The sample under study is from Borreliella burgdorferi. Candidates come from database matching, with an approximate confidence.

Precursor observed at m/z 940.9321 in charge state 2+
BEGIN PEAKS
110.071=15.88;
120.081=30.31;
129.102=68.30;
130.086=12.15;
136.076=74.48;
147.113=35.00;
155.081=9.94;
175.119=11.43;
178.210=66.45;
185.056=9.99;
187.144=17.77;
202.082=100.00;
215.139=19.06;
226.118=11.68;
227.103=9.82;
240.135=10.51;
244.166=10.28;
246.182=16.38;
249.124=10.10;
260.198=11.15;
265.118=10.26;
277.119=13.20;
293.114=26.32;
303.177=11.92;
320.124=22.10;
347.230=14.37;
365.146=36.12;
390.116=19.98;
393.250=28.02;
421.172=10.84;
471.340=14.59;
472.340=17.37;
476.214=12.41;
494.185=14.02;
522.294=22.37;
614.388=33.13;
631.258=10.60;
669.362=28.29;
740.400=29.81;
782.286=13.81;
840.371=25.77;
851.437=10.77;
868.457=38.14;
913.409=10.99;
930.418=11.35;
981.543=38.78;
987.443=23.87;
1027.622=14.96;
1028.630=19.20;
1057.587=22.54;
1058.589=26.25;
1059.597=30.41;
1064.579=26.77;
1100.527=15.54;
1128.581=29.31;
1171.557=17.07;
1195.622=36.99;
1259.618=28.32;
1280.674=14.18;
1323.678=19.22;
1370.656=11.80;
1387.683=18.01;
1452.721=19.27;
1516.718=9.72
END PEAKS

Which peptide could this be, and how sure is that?
SNYEQMM[Oxidation]IQAFEFVK (95%)

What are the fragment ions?
147.113 (y1); 246.182 (y2); 393.250 (y3); 522.294 (y4); 669.362 (y5); 740.400 (y6); 868.457 (y7); 981.543 (y8); 1128.581 (y9); 1259.618 (y10); 1387.683 (y11); 1516.718 (y12); 202.082 (b2); 365.146 (b3); 494.185 (b4); 129.102 (y1-H2O); 130.086 (y1-NH3); 851.437 (y7-NH3); 1064.579 (y9-CH4SO); 1195.622 (y10-CH4SO); 1323.678 (y11-CH4SO); 1370.656 (y11-NH3); 1452.721 (y12-CH4SO); 185.056 (b2-NH3); 249.124 (FE-CO internal); 265.118 (YE-CO internal); 277.119 (FE internal); 293.114 (YE internal); 421.172 (YEQ internal); 476.214 (QAFE internal); 120.081 (Imm-F); 136.076 (Imm-Y)